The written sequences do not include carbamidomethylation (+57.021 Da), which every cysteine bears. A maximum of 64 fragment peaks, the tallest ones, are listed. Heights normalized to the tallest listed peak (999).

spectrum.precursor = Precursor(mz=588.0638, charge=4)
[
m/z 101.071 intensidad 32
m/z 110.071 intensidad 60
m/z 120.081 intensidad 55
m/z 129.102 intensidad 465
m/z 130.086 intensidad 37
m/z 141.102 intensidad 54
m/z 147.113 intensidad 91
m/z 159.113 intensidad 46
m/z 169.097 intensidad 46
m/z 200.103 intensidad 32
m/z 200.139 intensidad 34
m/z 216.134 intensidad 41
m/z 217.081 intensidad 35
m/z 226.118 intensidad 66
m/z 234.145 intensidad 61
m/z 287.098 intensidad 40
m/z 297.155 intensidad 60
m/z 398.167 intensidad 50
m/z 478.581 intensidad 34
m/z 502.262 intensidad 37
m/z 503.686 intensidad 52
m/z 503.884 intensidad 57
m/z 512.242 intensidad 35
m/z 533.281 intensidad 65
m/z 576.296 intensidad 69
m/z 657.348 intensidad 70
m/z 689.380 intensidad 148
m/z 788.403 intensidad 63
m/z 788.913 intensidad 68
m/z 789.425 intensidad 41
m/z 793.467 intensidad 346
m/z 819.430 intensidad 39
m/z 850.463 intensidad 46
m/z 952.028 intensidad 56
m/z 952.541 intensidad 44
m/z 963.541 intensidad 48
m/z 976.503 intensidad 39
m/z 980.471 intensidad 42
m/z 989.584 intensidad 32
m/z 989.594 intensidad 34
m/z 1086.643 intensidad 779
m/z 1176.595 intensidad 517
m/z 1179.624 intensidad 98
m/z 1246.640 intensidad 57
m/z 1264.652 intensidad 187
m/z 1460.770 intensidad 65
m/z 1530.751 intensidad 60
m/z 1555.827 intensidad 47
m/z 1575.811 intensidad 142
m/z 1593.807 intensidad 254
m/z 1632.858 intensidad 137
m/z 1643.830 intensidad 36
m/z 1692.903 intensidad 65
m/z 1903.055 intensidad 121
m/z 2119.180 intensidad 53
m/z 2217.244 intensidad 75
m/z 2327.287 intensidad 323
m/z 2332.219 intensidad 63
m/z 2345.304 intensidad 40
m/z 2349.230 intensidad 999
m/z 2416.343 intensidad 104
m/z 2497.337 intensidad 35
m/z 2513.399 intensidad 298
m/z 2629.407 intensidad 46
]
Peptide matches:
* RCNILHADIKPDNILVNESK [fairly high, 90%]
PTMs: only the fixed ones; Calculated mass: 2348.2271 Da; Share of listed intensity explained: 31%; Backbone bonds with an ion: 8 of 19; Taxon: Homo sapiens; Precursor neutral mass: 2348.226 Da; Stretches of unproven order: R1-L5, A7-D8, I9-D12, N13-I14, V16-E18
Marked peaks: y1 +K 147.113, y2 +S 234.145, y5 +VNE 576.296, y6 +L 689.380, y14 1555.827, b5 657.348, b8 +HAD 980.471, b12+++ 478.581, y1-H2O 129.102, y1-NH3 130.086, y2-H2O 216.134, b13-NH3 1530.751, b14-NH3 1643.830, precursor 2349.230, immonium H 110.071

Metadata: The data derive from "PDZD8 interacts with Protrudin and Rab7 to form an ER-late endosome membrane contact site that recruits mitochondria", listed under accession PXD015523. This sample is of Homo sapiens origin. Proteolysis: trypsin. These spectra were measured on Q Exactive Plus. Processing: isotope clusters collapsed and converted to charge 1; other peaks left as measured.